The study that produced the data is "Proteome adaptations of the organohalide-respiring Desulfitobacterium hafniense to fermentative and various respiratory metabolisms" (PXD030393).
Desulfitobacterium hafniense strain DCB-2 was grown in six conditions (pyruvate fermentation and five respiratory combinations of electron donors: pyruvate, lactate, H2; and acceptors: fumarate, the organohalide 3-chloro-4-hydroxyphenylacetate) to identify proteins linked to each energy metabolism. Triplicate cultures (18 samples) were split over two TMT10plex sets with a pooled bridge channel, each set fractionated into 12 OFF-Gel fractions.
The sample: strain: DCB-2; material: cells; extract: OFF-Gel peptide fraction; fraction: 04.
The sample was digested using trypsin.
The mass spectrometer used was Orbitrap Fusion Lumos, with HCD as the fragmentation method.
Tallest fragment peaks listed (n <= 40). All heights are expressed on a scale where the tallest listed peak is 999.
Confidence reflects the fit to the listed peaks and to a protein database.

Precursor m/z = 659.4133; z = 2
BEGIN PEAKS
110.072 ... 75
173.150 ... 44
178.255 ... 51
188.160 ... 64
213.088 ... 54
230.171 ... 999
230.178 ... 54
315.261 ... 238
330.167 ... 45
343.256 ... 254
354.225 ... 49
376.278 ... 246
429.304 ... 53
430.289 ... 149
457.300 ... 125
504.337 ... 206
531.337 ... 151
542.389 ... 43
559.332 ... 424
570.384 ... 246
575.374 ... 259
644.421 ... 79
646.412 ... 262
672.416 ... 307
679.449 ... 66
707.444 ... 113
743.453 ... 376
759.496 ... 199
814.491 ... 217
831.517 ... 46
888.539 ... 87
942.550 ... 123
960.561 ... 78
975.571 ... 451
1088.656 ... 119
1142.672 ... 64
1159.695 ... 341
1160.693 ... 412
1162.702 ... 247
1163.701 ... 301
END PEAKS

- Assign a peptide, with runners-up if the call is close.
  [TMT6plex]-ISELAAQK[TMT6plex]
Confidence in the match: 99%
Also possible: none found

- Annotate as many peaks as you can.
  - 230.171: whole tag
- 315.261: a1
- 330.167: internal-SEL
- 343.256: b1
- 376.278: y1
- 430.289: b2
- 504.337: y2
- 531.337: a3
- 559.332: b3
- 575.374: y3
- 644.421: a4
- 646.412: y4
- 672.416: b4
- 743.453: b5
- 759.496: y5
- 814.491: b6
- 888.539: y6
- 942.550: b7
- 975.571: y7

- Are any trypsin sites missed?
  None present.